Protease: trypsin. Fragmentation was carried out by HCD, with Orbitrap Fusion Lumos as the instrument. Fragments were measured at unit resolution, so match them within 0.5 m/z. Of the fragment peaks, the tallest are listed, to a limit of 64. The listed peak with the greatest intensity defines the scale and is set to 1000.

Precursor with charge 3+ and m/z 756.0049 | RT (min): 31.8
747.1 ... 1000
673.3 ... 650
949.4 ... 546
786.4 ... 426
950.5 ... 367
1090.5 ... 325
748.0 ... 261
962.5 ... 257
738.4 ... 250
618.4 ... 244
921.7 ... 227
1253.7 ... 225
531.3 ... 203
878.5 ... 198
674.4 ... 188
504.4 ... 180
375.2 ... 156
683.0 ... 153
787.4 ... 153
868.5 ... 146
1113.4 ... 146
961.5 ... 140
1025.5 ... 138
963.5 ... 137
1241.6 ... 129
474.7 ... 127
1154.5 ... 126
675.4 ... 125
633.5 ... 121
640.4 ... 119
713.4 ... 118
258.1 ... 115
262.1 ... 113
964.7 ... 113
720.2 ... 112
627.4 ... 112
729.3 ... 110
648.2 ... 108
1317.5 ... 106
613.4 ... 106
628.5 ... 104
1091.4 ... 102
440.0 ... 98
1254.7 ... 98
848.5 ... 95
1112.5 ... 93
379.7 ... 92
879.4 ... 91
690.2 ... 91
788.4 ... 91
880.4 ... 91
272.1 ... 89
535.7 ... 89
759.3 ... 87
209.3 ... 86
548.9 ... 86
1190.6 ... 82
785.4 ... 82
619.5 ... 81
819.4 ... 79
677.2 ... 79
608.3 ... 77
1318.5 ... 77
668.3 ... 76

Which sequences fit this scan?
TREGNDLYYEM[Oxidation]MESGVIDK, very likely, 90% / TREGNDLYYEMM[Oxidation]ESGVIDK, long shot, 5%

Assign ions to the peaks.
258.1 b2 | 262.1 y2 | 375.2 y3 | 504.4 y9-H2O²⁺ | 531.3 y5 | 618.4 y6 | 619.5 y6 isotope | 673.3 b6 | 674.4 b6 isotope | 786.4 b7 | 787.4 b7 isotope | 868.5 b14²⁺ | 878.5 y8 | 879.4 y8 isotope | 949.4 b8 | 950.5 b8 isotope | 1025.5 y9 | 1112.5 b9 | 1154.5 y10 | 1241.6 b10 | 1317.5 y11 | 1318.5 y11 isotope